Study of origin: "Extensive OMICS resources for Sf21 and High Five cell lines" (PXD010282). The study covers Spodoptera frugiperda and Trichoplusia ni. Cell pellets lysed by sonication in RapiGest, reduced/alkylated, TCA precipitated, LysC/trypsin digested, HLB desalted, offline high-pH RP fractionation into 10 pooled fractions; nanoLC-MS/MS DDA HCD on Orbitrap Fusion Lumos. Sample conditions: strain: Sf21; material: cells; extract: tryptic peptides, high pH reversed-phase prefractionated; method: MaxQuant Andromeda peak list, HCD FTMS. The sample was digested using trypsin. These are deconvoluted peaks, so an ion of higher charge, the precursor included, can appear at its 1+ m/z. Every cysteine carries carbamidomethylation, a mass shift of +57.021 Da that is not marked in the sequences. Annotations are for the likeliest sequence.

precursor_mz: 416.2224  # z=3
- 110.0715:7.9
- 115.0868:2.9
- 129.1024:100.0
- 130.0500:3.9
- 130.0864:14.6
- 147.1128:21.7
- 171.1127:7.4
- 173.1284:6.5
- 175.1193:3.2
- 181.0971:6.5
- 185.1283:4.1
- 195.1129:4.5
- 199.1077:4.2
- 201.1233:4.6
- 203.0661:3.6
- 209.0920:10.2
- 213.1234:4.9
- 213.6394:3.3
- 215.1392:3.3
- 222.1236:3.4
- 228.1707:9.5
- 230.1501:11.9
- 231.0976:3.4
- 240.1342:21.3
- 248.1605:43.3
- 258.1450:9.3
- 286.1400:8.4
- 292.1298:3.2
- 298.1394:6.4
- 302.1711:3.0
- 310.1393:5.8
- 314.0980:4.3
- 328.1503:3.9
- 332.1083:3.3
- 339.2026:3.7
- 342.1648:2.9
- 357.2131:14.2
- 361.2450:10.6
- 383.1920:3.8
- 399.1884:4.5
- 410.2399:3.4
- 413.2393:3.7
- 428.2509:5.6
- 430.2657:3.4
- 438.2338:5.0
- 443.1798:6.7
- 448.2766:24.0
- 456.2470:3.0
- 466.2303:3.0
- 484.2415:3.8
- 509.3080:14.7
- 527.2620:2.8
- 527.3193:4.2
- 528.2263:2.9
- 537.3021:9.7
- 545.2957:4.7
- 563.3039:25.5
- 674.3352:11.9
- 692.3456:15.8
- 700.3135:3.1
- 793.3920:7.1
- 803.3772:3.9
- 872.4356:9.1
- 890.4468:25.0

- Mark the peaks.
  147.1128	y_1 +K
248.1605	y_2 +T
361.2450	y_3 +L
448.2766	y_4 +S
563.3039	y_5 +D
692.3456	y_6 +E
793.3920	y_7 +T
890.4468	y_8 +P
228.1707	b_2 +VK
357.2131	b_3 +E
129.1024	y_1-H2O
130.0864	y_1-NH3
230.1501	y_2-H2O
430.2657	y_4-H2O
545.2957	y_5-H2O
674.3352	y_6-H2O
872.4356	y_8-H2O
339.2026	b_3-H2O
537.3021	b_5-H2O
171.1127	internal PT-CO
173.1284	internal SL-CO
181.0971	internal PT-H2O
199.1077	internal PT
201.1233	internal SL
203.0661	internal DS
215.1392	internal LT
231.0976	internal TE
240.1342	internal KE-H2O
258.1450	internal KE
302.1711	internal SLT
310.1393	internal EPT-H2O
314.0980	internal EDS-H2O
328.1503	internal EPT
332.1083	internal EDS
443.1798	internal PTED
456.2470	internal KEPT

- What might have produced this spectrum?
  1) VKEPTEDSLTK	confident

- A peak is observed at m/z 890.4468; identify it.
  Identity of m/z 890.4468: y_8 - the last 8 residues (PTEDSLTK), charge 1+.

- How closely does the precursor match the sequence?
  The theoretical value, m/z 416.2224, yields a relative error of +0.1 ppm.

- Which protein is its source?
  diphthine methyl ester synthase (LOC118275691, A0A9R0DQ99, Spodoptera frugiperda), residues 167 to 177; number of other genes with the same peptide: 1.

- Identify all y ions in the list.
  y1, y2, y3, y4, y5, y6, y7 and y8.